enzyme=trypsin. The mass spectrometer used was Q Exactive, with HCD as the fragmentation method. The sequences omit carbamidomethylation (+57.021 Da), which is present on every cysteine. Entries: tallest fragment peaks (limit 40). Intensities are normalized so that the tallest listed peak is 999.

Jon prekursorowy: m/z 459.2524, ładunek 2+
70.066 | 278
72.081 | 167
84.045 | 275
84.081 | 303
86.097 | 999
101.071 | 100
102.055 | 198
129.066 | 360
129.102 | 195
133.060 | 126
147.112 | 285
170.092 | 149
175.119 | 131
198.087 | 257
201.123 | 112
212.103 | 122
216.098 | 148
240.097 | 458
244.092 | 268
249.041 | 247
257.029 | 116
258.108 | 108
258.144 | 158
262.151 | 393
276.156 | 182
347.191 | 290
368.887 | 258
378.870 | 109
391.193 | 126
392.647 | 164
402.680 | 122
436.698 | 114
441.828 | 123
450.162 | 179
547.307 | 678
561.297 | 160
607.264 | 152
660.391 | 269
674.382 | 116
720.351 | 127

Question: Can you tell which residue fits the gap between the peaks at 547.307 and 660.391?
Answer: Taking the difference yields 113.084, in agreement with leucine or isoleucine (L/I), residue mass 113.084.

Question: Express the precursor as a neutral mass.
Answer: Using (m/z − 1.00728) × 2, the mass is 916.490 Da.

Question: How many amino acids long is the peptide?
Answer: 8 residues.

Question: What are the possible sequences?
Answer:
#1 EQISLAEK | high

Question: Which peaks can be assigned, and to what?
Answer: Imm-E-H2O = 84.045 | Imm-K-NH3 = 84.081 | Imm-L/I = 86.097 | Imm-Q = 101.071 | a1+ = 102.055 | y1-H2O+ = 129.102 | y1+ = 147.112 | b2-H2O+ = 240.097 | b2+ = 258.108 | y2-H2O+ = 258.144 | y2+ = 276.156 | y3+ = 347.191 | y5+ = 547.307 | y6+ = 660.391

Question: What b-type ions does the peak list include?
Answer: b2.

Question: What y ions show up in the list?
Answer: y1, y2, y3, y5 and y6.